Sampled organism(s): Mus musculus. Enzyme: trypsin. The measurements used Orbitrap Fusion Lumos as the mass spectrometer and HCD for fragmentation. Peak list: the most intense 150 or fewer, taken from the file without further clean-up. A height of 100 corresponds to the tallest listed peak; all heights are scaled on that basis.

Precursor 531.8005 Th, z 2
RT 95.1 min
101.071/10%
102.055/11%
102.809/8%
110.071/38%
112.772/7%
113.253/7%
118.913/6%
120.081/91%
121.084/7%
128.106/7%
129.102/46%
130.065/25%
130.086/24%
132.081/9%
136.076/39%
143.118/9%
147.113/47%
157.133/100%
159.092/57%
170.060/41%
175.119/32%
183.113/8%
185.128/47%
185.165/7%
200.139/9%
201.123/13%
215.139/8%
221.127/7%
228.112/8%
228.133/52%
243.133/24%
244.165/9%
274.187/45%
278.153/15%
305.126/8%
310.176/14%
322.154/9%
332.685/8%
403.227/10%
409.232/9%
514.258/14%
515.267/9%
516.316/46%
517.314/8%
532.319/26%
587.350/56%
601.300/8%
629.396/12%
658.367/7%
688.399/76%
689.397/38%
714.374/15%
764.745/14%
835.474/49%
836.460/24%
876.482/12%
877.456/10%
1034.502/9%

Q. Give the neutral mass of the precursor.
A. Taking the proton mass 1.00728 off the m/z and then multiplying by 2 gives 1061.586 Da.

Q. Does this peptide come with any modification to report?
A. Modifications to report: none.

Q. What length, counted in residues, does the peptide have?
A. Residue count: 10.

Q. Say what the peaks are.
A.
175.119: y_1 +R
274.187: y_2 +V
403.227: y_3 +E
516.316: y_4 +L
587.350: y_5 +A
688.399: y_6 +T
835.474: y_7 +F
228.133: b_3 +GGL
409.232: y_7-H2O²⁺
200.139: a_3
102.055: imm E
120.081: imm F
121.084: imm F iso1
689.397: y_6 iso1

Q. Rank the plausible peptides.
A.
* GGLFTALEVR (confident, 99%)

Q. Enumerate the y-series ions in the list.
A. y1, y2, y3, y4, y5, y6 and y7.